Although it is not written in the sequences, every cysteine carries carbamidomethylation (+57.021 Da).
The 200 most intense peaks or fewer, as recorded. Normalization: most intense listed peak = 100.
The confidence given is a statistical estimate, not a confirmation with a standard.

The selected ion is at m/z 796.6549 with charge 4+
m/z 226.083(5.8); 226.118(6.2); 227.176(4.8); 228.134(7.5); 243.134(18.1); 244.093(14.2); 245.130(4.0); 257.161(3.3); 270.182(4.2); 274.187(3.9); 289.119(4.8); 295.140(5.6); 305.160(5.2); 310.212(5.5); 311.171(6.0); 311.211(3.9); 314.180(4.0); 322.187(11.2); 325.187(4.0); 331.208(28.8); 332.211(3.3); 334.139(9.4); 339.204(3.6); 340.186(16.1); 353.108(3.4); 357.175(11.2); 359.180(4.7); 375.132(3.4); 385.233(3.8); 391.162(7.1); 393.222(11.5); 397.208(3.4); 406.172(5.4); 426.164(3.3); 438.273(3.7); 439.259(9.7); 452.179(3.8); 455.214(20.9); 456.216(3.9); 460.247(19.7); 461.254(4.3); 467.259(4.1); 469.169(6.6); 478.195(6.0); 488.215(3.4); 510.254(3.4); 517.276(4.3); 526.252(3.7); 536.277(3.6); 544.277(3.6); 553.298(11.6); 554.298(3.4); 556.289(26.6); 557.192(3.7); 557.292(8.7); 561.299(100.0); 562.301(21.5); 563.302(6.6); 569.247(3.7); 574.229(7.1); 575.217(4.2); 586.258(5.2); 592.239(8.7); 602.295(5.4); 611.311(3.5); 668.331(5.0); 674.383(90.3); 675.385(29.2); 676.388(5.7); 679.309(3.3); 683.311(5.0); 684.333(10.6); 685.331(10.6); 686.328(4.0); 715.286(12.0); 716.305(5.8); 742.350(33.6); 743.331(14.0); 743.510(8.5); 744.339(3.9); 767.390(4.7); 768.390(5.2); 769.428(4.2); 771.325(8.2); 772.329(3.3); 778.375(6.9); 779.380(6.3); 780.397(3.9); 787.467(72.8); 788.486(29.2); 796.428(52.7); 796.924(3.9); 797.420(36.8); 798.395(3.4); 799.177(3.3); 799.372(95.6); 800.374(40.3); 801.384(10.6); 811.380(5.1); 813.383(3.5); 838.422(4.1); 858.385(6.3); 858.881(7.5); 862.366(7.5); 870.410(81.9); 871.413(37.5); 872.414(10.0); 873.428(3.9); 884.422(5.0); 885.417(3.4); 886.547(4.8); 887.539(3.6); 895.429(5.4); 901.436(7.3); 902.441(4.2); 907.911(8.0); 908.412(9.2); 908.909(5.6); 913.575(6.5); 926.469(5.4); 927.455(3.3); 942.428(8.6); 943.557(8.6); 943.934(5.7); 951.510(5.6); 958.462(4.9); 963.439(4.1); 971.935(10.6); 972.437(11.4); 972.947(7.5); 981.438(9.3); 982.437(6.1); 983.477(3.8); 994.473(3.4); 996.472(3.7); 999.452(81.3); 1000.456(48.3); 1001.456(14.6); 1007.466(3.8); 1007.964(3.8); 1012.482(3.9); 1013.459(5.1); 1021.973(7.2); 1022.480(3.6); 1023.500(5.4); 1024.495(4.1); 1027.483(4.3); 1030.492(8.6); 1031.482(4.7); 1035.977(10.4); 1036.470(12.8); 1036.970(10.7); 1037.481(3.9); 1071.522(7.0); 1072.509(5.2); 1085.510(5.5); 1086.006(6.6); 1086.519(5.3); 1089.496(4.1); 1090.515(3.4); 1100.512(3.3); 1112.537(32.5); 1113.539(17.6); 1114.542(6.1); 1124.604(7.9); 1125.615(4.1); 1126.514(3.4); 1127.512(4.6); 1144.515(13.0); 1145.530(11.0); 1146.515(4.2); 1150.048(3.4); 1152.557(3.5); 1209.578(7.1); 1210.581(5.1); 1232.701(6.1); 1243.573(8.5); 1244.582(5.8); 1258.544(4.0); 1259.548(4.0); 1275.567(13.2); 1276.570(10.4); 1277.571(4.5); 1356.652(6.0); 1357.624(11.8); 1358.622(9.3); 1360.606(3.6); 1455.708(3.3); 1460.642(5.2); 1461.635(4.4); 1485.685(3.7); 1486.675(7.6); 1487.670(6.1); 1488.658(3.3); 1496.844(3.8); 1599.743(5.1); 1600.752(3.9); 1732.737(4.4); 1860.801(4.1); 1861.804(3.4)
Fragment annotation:
228.134 → b3
257.161 → y2-NH3
270.182 → int(GVL)
274.187 → y2
310.212 → int(VPL)
314.180 → y3-NH3
325.187 → b4
331.208 → y3
332.211 → y3 M+1
340.186 → int(PLE)
385.233 → y7-H2O²⁺
438.273 → b5
455.214 → int(PLED)
456.216 → int(PLED) M+1
460.247 → y4
461.254 → y4 M+1
544.277 → y5-NH3
561.299 → y5
562.301 → y5 M+1
563.302 → y5 M+2
586.258 → int(PLEDM)
674.383 → y6
675.385 → y6 M+1
676.388 → y6 M+2
787.467 → y7
813.383 → b8
886.547 → y8
942.428 → b9
943.557 → y9
963.439 → b17-NH3²⁺
971.935 → b17²⁺
972.437 → b17²⁺ M+1
972.947 → b17²⁺ M+2
1012.482 → b18-H2O²⁺
1085.510 → b20²⁺
1086.006 → b20²⁺ M+1
1089.496 → b10
1275.567 → b11
1276.570 → b11 M+1
1277.571 → b11 M+2
1455.708 → b28²⁺
1496.844 → y16
Top hit: AGVPLEDMEFWQFHPTGVAGAGVLITEGVR
Confidence: 0.90
Calculated mass: 3182.5859 Da; Explained intensity: 28%; Bonds covered: 18 of 29; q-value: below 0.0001; Source protein: Succinate dehydrogenase flavoprotein subunit (sdhA, Q1LKG5); Position in protein: 234-263; Measured neutral mass: 3182.590 Da; Order not shown by the fragments: A1-V3, E6-M8, Q12-H14, P15-G17, V18-G20, V29-R30
Probably mixed in: DAFGSNPVLENMLEAGGEYAFR (3+, m/z 796.37): y2 322.187, b3 334.139, b4 391.162, y3 393.222, b5 478.195, y4 556.289, b6 592.239, y5 685.331, y6 742.350, y7 799.372, y8 870.410, b9 901.436, y9 999.452, y10 1112.537, y11 1243.573, y12 1357.624, y14 1599.743

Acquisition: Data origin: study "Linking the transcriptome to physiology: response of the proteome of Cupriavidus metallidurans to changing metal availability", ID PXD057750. Sample from Cupriavidus metallidurans CH34. Conditions of this sample: medium: Tris-buffered mineral salt medium with sodium gluconate. Digestion enzyme: trypsin. The instrument was Orbitrap Exploris 480, and the fragmentation method was HCD.